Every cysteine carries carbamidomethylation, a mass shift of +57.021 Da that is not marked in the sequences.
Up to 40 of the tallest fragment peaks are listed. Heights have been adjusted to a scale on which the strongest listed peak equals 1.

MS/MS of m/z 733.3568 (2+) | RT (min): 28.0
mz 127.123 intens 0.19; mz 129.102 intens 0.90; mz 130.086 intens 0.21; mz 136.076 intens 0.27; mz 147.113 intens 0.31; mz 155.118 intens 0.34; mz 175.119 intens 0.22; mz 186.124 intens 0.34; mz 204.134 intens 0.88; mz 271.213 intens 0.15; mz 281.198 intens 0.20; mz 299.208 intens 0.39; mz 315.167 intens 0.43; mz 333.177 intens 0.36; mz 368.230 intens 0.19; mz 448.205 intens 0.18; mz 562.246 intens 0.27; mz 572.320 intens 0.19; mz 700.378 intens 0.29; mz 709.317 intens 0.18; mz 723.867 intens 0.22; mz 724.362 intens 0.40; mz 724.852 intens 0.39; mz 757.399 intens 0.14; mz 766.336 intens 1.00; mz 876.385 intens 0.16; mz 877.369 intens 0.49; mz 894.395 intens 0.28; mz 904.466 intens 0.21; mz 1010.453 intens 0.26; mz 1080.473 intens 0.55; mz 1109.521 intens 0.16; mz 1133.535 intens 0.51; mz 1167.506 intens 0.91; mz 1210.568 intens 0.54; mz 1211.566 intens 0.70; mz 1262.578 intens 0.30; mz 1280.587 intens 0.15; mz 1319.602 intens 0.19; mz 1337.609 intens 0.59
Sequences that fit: {"KGISWQGFNDEGK": "99%"}
Precursor error: -0.5 ppm; Explained intensity: 75%; Backbone bonds with an ion: 12 of 12; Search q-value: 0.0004; Protein: Hypothetical lipoprotein (Fjoh_0405, A5FMX3); Protein positions: 151-163
Fragment ions: 129.102 [y1-H2O]; 130.086 [y1-NH3]; 147.113 [y1]; 186.124 [b2]; 204.134 [y2]; 271.213 [a3]; 281.198 [b3-H2O]; 299.208 [b3]; 315.167 [y3-H2O]; 333.177 [y3]; 368.230 [b4-H2O]; 448.205 [y4]; 562.246 [y5]; 572.320 [b5]; 700.378 [b6]; 709.317 [y6]; 757.399 [b7]; 766.336 [y7]; 876.385 [y8-H2O]; 877.369 [y8-NH3]; 894.395 [y8]; 904.466 [b8]; 1080.473 [y9]; 1133.535 [b10]; 1167.506 [y10]; 1262.578 [b11]; 1280.587 [y11]; 1319.602 [b12]; 1337.609 [y12]

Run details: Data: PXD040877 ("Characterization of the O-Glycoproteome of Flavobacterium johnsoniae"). The biological source of the sample is Flavobacterium johnsoniae UW101. Proteolysis: trypsin. Recorded on Orbitrap Fusion Lumos.